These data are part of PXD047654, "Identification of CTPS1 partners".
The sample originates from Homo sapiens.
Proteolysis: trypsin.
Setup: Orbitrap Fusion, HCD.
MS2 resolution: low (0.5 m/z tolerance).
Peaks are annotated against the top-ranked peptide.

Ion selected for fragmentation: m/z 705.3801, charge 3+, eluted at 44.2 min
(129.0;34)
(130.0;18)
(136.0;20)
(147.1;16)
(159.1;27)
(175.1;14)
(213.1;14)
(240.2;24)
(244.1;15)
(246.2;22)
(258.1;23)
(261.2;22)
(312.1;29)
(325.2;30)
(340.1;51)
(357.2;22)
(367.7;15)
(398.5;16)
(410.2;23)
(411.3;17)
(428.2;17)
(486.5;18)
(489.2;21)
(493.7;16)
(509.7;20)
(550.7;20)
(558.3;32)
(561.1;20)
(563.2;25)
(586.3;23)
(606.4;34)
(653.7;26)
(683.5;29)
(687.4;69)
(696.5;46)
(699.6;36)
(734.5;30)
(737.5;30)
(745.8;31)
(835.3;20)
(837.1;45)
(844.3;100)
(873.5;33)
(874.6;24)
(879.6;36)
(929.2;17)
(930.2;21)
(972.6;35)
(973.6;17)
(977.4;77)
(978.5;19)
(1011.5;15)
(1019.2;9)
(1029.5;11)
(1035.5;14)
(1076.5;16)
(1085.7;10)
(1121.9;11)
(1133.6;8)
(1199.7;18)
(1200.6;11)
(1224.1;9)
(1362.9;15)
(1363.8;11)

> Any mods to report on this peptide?
The answer is no.

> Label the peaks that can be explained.
y1-H2O at 129.0, immonium Y at 136.0, y1 at 147.1, b2-H2O at 240.2, y2-NH3 at 244.1, b2 at 258.1, y2 at 261.2, b3-NH3 at 340.1, b3 at 357.2, b4-H2O at 410.2, b4 at 428.2, y14 3+ or b10-H2O 2+ at 563.2, b6-H2O at 606.4, precursor-H2O 3+ at 699.6, b7-H2O at 734.5, y12 2+ at 745.8, y14 2+ at 844.3, y7 at 873.5, y15 2+ at 879.6, y16 2+ at 929.2, y8 at 972.6, y8 iso1 at 973.6, b9-H2O at 1011.5, b9 at 1029.5, y9 at 1085.7, y10 at 1199.7, y10 iso1 at 1200.6, y11 at 1362.9, y11 iso1 at 1363.8

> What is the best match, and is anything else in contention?
QEVAPVQYNIVEQNKLNK 0.99

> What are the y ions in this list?
y1, y2, y7, y8, y9, y10, y11, y12, y14, y15 and y16.

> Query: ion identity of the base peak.
At m/z 844.3: y14 2+, corresponding to the last 14 residues (PVQYNIVEQNKLNK), charge 2+.

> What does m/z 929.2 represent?
m/z 929.2, ion y16 2+, the last 16 residues (VAPVQYNIVEQNKLNK), charge 2+.